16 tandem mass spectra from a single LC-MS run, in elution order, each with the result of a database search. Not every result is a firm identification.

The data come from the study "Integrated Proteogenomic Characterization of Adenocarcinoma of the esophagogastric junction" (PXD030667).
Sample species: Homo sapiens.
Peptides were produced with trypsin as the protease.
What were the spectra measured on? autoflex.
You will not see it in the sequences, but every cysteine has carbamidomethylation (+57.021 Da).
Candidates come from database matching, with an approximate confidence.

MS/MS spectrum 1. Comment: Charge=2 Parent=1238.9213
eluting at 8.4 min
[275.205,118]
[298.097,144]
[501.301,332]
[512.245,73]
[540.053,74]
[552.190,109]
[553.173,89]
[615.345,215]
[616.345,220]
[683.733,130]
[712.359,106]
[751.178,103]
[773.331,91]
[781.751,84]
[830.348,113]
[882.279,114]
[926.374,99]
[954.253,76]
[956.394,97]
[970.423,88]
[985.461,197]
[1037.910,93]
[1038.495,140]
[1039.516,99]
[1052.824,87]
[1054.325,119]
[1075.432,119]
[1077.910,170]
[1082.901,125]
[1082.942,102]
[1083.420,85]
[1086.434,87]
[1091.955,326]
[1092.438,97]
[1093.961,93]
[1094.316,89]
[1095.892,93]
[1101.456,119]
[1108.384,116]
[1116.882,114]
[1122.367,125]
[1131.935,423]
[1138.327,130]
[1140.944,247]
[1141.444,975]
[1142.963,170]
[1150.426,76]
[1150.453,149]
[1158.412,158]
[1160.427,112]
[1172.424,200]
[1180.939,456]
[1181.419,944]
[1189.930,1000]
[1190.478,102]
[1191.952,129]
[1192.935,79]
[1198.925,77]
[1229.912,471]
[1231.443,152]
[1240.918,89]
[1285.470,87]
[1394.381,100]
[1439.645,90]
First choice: ENQSEGKGS(ph)DS(ph)DS(ph)EGDNPEKK
Conf.: leaning
Not ruled out: ENQS(ph)EGKGS(ph)DSDS(ph)EGDNPEKK [doubtful]
The fragments leave the site open.
What each peak is (top candidate):
275.21	y2
501.30	y4
615.35	y5
1083.42	y9
773.33	b7
830.35	b8
1394.38	b12
712.36	y6-H2O
985.46	y9-H3PO4
1108.38	y19-H2O(2+)
1181.42	b11-H3PO4
1052.82	b19-H3PO4(2+)
1116.88	b20-H3PO4(2+)
1189.93	precursor-H3PO4(2+)
1229.91	precursor-H2O(2+)

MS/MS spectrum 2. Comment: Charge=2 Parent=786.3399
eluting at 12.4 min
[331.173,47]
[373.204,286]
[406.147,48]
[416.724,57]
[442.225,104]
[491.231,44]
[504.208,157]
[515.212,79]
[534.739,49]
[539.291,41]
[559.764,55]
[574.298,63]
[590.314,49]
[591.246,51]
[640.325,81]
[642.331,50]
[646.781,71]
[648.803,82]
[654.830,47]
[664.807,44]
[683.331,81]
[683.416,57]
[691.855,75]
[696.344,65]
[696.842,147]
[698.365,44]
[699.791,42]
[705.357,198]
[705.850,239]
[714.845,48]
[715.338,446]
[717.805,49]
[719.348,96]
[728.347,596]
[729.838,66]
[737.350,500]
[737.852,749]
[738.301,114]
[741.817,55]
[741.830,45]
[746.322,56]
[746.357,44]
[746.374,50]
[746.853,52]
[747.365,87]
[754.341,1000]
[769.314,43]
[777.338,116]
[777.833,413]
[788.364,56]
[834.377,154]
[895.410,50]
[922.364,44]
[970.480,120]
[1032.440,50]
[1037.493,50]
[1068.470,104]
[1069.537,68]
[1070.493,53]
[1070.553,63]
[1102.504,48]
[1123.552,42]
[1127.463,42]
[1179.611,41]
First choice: M(ox)EQVSSRPTS(ph)PEK
Conf.: tentative
What each peak is:
373.20	y3
738.30	y6
491.23	y8(2+)
1068.47	y9
534.74	y9(2+)
504.21	b4
591.25	b5
834.38	b7
442.23	y4-H3PO4
640.33	y6-H3PO4
970.48	y9-H3PO4
737.35	precursor-H3PO4(2+)
754.34	precursor-CH4SO(2+)
777.34	precursor-H2O(2+)
777.83	precursor-NH3(2+)
331.17	int(SSR)
737.85	precursor-H3PO4(2+) M+1

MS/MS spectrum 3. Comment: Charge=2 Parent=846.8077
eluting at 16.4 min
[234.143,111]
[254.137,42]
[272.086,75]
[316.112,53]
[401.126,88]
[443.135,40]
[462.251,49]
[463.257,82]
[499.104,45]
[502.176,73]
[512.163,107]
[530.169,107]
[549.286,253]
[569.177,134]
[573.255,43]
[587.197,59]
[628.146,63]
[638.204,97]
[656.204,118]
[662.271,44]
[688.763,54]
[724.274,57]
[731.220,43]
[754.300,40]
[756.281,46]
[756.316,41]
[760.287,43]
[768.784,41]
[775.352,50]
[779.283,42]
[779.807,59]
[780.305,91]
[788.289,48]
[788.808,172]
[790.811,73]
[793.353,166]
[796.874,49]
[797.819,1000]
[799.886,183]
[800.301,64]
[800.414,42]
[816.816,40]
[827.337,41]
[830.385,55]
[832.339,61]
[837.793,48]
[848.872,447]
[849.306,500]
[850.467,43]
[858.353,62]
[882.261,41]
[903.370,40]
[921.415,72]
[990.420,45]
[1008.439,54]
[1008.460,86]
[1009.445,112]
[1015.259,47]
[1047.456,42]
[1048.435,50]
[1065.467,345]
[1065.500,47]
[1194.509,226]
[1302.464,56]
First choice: SS(ph)DEEGSQDESLDSK
Conf.: leaning
Not ruled out: S(ph)SDEEGSQDESLDSK [doubtful]
The fragments leave the site open.
What each peak is (top candidate):
234.14	y2
462.25	y4
549.29	y5
793.35	y7
921.42	y8
1008.44	y9
1065.47	y10
1194.51	y11
662.27	y12(2+)
499.10	b4
628.15	b5
775.35	y7-H2O
990.42	y9-H2O
1047.46	y10-H2O
1048.44	y10-NH3
754.30	y14-H3PO4(2+)
272.09	b3-H3PO4
401.13	b4-H3PO4
530.17	b5-H3PO4
587.20	b6-H3PO4
882.26	b8-H2O
797.82	precursor-H3PO4(2+)
837.79	precursor-H2O(2+)
316.11	int(EEG)

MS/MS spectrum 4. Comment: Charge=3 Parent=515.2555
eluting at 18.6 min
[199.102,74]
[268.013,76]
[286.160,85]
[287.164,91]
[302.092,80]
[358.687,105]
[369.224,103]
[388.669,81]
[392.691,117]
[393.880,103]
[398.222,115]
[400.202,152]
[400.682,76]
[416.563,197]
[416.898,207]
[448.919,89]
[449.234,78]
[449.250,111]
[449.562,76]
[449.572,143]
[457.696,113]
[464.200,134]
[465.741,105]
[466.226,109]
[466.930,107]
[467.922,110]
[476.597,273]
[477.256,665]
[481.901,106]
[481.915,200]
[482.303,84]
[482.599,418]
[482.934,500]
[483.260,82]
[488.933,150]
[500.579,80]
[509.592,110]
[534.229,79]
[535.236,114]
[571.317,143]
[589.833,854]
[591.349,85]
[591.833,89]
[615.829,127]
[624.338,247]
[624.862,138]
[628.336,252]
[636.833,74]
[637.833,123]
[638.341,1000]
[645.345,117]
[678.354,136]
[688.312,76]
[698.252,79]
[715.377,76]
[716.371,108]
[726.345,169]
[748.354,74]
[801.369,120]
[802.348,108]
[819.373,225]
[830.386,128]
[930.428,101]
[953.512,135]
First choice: TPS(ph)PKPLEGRPER
Conf.: tentative
What each peak is:
953.51	y8
477.26	y8(2+)
589.83	y10(2+)
930.43	b8
726.35	y6-NH3
624.34	y11-H3PO4(2+)
482.60	precursor-H3PO4(3+)
482.93	precursor-H3PO4(3+) M+1

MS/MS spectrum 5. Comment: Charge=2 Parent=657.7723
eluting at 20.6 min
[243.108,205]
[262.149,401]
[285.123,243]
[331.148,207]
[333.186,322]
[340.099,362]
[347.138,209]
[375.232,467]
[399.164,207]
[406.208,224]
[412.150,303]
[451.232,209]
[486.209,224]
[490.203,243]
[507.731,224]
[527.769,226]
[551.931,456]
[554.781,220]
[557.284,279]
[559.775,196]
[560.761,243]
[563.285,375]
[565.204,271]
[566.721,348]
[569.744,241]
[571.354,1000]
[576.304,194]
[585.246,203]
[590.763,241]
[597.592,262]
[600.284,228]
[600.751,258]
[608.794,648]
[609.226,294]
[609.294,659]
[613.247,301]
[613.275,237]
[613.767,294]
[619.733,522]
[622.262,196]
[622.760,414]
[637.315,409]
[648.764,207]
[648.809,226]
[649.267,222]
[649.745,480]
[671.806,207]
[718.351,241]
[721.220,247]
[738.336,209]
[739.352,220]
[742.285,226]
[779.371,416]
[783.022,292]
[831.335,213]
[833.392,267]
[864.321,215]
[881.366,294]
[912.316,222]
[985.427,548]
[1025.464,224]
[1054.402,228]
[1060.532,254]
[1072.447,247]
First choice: AGGGSSCS(ph)PVLSR
Conf.: fairly confident
Not ruled out: AGGGSS(ph)CSPVLSR [doubtful]
The fragments leave the site open.
What each peak is (top candidate):
262.15	y2
375.23	y3
571.35	y5
985.43	y8
1072.45	y9
622.26	y12(2+)
243.11	b4
881.37	y7-NH3
613.25	y12-H2O(2+)
399.16	b6-H2O
608.79	precursor-H3PO4(2+)
648.76	precursor-H2O(2+)
649.27	precursor-NH3(2+)
609.29	precursor-H3PO4(2+) M+1

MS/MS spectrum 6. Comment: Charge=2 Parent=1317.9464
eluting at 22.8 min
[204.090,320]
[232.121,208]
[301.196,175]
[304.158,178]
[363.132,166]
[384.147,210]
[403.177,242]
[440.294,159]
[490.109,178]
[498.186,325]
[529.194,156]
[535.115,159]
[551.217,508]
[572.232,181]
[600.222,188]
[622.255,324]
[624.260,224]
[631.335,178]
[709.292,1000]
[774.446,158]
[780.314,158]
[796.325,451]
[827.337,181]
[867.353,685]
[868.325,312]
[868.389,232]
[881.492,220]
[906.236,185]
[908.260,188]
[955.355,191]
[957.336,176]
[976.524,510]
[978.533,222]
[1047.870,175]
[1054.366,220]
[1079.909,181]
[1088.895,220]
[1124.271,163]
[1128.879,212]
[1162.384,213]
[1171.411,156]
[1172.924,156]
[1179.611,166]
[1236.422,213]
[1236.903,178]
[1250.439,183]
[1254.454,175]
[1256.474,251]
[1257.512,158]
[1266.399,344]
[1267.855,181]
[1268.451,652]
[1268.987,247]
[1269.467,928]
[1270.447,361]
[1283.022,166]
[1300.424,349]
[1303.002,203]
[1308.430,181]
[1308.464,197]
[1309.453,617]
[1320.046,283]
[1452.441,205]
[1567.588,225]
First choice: YESYGMHSDDDANS(ph)DASSACSER via the M+1 peak
Conf.: leaning
Not ruled out: YESYGMHSDDDAN(deam)S(ph)DASSACSER [doubtful]; YESYGMHS(ph)DDDANSDASSACSER via the M+1 peak [doubtful]
What each peak is (top candidate):
304.16	y2
551.22	y4
622.26	y5
709.29	y6
796.33	y7
867.35	y8
1171.41	y21(2+)
600.22	b5
868.33	b7
955.36	b8
1300.42	b11
1162.38	y21-H2O(2+)
572.23	a5
1268.45	precursor-H3PO4(2+)
1308.46	precursor-H2O(2+)

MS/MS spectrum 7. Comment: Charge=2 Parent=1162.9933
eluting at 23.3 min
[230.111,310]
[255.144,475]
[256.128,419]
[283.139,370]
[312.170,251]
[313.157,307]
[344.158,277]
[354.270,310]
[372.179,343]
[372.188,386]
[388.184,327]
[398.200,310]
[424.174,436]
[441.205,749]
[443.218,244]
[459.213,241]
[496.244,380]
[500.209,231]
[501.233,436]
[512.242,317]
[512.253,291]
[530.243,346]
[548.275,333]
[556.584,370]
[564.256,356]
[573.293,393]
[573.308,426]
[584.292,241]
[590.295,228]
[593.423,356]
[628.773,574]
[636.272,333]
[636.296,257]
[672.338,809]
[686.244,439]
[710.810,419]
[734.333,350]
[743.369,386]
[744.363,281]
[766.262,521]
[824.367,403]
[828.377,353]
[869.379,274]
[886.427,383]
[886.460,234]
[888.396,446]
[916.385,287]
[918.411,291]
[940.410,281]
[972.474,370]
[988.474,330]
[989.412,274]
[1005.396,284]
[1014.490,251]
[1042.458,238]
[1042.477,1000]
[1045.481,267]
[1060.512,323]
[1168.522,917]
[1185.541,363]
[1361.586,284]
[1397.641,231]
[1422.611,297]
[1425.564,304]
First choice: SAAAASAAAASAASGS(ph)PGPGEGSAGGEK
Conf.: fairly confident
What each peak is:
548.28	y6
734.33	y8
888.40	y10
1042.48	y12
230.11	b3
372.19	b5
459.21	b6
672.34	b9
743.37	b10
972.47	b13
443.22	y5-H2O
1168.52	y14-H3PO4
1397.64	y17-H3PO4
283.14	b4-H2O
441.21	b6-H2O
512.24	b7-H2O
1185.54	b16-H3PO4

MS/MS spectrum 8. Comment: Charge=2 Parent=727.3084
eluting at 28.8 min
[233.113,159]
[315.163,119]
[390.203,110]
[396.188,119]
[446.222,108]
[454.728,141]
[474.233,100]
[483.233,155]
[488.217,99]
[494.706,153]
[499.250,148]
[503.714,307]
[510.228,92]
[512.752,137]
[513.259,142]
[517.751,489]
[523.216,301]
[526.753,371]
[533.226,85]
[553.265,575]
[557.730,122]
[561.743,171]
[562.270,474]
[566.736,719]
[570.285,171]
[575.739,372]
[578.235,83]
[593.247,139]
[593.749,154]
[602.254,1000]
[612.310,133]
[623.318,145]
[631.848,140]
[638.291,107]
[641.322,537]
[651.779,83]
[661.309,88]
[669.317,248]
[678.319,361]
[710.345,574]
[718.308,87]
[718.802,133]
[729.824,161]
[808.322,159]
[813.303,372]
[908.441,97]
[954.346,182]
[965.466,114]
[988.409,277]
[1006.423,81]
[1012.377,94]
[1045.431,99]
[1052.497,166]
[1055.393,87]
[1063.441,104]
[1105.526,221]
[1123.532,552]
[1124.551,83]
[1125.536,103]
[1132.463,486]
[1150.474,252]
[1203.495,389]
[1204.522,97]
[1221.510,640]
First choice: LPSGSGAAS(ph)PTGSAVD
Conf.: fairly confident
Not ruled out: PLSGSGAAS(ph)PTGSAVD [doubtful]
The order of two neighbouring residues is in doubt.
What each peak is (top candidate):
233.11	y2
813.30	y8
499.25	b6
570.29	b7
641.32	b8
808.32	b9
1006.42	b11
1063.44	b12
1150.47	b13
1221.51	b14
623.32	b8-H2O
710.35	b9-H3PO4
908.44	b11-H3PO4
988.41	b11-H2O
965.47	b12-H3PO4
1045.43	b12-H2O
1052.50	b13-H3PO4
1132.46	b13-H2O
1123.53	b14-H3PO4
1203.50	b14-H2O
678.32	precursor-H3PO4(2+)
718.31	precursor-H2O(2+)
718.80	precursor-NH3(2+)

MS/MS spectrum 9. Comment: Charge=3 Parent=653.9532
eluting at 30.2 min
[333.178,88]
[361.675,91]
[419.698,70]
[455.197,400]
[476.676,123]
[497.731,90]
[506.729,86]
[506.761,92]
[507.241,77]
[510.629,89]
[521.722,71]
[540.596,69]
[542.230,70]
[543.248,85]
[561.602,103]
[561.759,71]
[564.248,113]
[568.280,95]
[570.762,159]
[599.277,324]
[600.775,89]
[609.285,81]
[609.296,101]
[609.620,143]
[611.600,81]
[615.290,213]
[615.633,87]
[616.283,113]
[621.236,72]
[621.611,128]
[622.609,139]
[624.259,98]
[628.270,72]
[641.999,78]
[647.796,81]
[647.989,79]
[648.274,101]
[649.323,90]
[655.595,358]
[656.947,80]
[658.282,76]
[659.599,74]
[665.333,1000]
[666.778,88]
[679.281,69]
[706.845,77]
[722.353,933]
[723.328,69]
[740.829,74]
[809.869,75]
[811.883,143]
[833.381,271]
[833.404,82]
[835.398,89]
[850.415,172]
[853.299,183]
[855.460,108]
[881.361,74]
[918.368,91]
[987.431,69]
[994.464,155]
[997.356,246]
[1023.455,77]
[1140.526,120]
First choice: GS(ph)IDREDGSLQGPIGNQH
Conf.: fairly confident
What each peak is:
455.20	y4
568.28	y5
665.33	y6
722.35	y7
361.68	y7(2+)
850.42	y8
811.88	y15(2+)
853.30	b7
997.36	b9
833.38	y8-NH3
506.73	b10-H3PO4(2+)
1140.53	b11-H3PO4
570.76	b11-H3PO4(2+)
599.28	b12-H3PO4(2+)
647.80	b13-H3PO4(2+)

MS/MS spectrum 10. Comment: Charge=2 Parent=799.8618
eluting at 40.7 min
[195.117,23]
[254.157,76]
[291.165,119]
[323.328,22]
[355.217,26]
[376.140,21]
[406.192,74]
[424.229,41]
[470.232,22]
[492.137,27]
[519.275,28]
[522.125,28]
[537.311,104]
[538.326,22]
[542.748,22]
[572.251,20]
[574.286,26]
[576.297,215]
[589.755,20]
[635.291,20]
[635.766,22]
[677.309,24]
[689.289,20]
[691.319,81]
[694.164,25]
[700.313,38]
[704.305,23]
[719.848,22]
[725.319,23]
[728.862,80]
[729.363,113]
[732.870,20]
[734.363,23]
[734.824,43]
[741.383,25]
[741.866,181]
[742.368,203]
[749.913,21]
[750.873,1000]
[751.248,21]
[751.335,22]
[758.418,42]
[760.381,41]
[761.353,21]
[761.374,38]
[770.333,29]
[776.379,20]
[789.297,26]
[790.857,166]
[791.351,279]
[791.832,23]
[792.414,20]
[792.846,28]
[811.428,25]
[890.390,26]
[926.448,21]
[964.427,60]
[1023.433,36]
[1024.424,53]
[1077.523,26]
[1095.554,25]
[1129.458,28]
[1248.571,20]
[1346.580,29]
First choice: RPTS(ph)ISWDGLDSGK
Conf.: leaning
Not ruled out: RPT(ph)SISWDGLDSGK [doubtful]
The fragments leave the site open.
What each peak is (top candidate):
291.17	y3
406.19	y4
519.28	y5
576.30	y6
691.32	y7
964.43	y9
1077.52	y10
254.16	b2
635.29	b5
1023.43	b8
424.23	b4-H3PO4
537.31	b5-H3PO4
704.31	b6-H2O
890.39	b7-H2O
1095.55	b10-H3PO4
689.29	b12-H2O(2+)
750.87	precursor-H3PO4(2+)
790.86	precursor-H2O(2+)
791.35	precursor-NH3(2+)

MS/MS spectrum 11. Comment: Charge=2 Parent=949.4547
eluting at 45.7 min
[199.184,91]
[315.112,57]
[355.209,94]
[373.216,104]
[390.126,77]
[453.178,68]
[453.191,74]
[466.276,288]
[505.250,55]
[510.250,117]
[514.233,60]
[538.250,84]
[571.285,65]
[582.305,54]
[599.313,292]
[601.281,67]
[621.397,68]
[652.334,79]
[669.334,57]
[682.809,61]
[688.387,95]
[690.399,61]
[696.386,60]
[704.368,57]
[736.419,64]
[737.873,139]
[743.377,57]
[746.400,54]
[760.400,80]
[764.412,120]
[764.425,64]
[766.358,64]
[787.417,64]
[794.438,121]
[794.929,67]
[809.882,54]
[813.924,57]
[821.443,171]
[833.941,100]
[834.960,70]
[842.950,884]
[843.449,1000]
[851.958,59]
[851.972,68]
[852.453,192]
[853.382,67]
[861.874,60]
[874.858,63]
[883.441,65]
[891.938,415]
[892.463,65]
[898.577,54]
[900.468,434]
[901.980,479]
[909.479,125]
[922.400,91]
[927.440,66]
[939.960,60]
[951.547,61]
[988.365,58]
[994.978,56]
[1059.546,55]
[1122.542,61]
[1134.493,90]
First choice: DPPDLLIPDRS(ph)PEPTR
Conf.: confident
What each peak is:
373.22	y3
599.31	y5
922.40	y7
1134.49	y9
891.94	y15(2+)
538.25	b5
764.43	b7
355.21	y3-H2O
688.39	y12-H3PO4(2+)
794.44	y14-H3PO4(2+)
842.95	y15-H3PO4(2+)
883.44	y15-NH3(2+)
746.40	b7-H2O
843.45	b8-H2O
853.38	b15-H2O(2+)
510.25	a5
736.42	a7
900.47	precursor-H3PO4(2+)

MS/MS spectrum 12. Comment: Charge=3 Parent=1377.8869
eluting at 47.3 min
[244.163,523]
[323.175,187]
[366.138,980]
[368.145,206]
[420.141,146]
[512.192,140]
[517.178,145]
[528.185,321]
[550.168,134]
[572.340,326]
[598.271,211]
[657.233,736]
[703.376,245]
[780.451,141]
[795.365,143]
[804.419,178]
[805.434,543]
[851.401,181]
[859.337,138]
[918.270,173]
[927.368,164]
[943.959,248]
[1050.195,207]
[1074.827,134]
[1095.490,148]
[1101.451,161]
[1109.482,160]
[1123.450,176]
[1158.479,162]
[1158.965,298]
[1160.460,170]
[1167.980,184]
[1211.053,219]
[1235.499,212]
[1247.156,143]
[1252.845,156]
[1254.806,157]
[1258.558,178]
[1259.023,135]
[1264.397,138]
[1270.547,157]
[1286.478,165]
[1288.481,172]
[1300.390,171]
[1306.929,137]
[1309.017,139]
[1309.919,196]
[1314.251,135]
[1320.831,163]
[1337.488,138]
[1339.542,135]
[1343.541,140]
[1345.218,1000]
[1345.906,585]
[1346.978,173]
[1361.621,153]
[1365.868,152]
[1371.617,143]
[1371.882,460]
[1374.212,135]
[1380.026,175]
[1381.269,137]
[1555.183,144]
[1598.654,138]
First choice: YVES(ph)DDEKPLDDETVNEDASNENS(ph)ENDITMQSLPK via the M+1 peak
Conf.: doubtful
Not ruled out: YVES(ph)DDEKPLDDETVNEDAS(ph)NENSENDITMQSLPK via the M+1 peak [doubtful]
The fragments leave the site open.
What each peak is (top candidate):
244.16	y2
572.34	y5
703.38	y6
804.42	y7
1101.45	y19(2+)
1158.48	y20(2+)
1247.16	y32(3+)
918.27	b7
851.40	y15-H3PO4(2+)
1109.48	y20-H3PO4(2+)
1598.65	y28-NH3(2+)
1371.88	precursor-NH3(3+)

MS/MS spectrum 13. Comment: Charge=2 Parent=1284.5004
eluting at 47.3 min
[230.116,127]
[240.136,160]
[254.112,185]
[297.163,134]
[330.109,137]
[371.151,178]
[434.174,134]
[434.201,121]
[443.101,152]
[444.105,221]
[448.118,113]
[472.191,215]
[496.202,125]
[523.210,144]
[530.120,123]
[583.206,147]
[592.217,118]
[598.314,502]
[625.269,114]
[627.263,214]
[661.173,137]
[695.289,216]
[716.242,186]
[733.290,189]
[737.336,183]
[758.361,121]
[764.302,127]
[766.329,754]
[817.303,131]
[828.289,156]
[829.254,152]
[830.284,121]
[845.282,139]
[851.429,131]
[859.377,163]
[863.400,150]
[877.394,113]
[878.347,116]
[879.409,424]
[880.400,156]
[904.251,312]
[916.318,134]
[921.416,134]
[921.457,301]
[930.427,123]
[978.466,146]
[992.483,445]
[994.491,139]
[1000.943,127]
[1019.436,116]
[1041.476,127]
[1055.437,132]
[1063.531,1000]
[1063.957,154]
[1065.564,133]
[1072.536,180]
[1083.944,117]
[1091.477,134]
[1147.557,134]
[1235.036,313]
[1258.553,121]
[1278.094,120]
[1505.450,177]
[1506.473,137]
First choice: AAPQCHTLLAPEMEDNEMSCS(ph)P
Conf.: tentative
Not ruled out: AAPQCHTLLAPEMEDNEMS(ph)CSP [doubtful]
The fragments leave the site open.
What each peak is (top candidate):
443.10	y3
661.17	y5
904.25	y7
1505.45	y12
240.14	b3
766.33	b7
879.41	b8
992.48	b9
1063.53	b10
737.34	int(PQCHTL)

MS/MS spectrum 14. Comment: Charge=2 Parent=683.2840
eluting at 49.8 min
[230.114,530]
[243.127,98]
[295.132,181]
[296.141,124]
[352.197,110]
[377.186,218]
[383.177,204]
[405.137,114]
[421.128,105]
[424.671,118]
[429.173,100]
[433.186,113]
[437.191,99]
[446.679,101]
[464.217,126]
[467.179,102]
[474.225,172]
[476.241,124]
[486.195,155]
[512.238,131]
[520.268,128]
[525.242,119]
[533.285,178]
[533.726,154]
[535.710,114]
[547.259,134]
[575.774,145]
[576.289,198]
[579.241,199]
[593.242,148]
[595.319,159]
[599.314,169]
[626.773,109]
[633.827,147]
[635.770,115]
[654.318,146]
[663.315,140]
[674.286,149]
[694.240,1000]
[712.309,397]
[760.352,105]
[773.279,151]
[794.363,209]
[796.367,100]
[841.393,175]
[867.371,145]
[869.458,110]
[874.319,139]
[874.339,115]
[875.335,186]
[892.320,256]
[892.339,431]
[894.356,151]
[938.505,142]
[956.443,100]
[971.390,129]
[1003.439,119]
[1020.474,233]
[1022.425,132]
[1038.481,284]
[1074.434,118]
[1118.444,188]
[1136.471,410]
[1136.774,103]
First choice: S(ph)PSLDNPTPFPN
Conf.: tentative
Not ruled out: SPS(ph)LDNPTPFPN [doubtful]
The fragments leave the site open.
What each peak is (top candidate):
230.11	y2
377.19	y3
474.23	y4
694.24	b6
892.34	b8
1136.47	b10
654.32	y6-H2O
773.28	b7-H2O
794.36	b8-H3PO4
874.34	b8-H2O
875.34	b8-NH3
971.39	b9-H2O
1038.48	b10-H3PO4
1118.44	b10-H2O
674.29	precursor-H2O(2+)

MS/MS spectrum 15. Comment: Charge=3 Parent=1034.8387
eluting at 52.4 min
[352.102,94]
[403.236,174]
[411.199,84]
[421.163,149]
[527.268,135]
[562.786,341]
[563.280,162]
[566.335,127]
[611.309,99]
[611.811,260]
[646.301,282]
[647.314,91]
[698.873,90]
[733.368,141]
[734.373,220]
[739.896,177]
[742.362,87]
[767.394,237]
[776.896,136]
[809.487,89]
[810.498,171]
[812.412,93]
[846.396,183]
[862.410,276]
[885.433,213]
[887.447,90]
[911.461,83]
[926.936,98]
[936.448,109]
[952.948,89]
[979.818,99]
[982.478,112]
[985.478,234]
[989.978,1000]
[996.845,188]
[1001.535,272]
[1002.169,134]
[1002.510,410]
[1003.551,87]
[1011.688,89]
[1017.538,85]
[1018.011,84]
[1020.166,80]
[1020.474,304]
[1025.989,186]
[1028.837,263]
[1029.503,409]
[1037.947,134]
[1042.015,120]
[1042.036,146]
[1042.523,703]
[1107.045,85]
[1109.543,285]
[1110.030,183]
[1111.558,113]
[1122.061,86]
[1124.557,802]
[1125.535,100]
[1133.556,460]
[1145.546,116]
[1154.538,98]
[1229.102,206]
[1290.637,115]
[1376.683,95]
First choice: PRS(ph)PKPAAPAAPPFSSSSGVLGTGLCELDR
Conf.: fairly confident
What each peak is:
403.24	y3
862.41	y7
1020.47	y9
1133.56	y10
1376.68	y13
989.98	y19(2+)
1109.54	y22(2+)
1229.10	y25(2+)
421.16	b3
646.30	b5
885.43	b8
982.48	b9
527.27	b10(2+)
1124.56	b11
562.79	b11(2+)
611.31	b12(2+)
733.37	b14(2+)
776.90	b15(2+)
985.48	b20(2+)
1042.02	b21(2+)
926.94	b19-H2O(2+)
1002.17	precursor-H3PO4(3+)
1028.84	precursor-H2O(3+)
1002.51	precursor-H3PO4(3+) M+1

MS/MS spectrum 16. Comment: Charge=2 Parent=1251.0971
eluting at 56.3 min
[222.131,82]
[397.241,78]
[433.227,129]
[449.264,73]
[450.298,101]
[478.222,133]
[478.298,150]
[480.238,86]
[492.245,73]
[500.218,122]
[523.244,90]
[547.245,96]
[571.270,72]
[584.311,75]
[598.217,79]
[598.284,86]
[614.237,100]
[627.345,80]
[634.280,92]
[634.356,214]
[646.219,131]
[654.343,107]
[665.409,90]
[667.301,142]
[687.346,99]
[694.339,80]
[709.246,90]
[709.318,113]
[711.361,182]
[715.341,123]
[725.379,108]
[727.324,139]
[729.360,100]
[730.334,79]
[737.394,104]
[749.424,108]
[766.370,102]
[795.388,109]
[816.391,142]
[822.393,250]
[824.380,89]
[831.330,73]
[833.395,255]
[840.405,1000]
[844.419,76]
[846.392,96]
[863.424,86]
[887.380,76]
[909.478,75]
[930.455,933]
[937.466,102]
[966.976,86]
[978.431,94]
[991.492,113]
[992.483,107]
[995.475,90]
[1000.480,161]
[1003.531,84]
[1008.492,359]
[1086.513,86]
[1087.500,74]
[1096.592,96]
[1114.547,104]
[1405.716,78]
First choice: ILDPNTGEPAPVLSS(ph)PPPADVSTF
Conf.: tentative
Not ruled out: ILDPNTGEPAPVLS(ph)SPPPADVSTF [doubtful]
The fragments leave the site open.
What each peak is (top candidate):
833.40	y8
930.46	y9
654.34	b6
711.36	b7
840.41	b8
937.47	b9
1008.49	b10
1086.51	y11-H3PO4
694.34	b7-NH3
822.39	b8-H2O
397.24	int(PVLS)
478.30	int(PAPVL)
571.27	int(PADVST)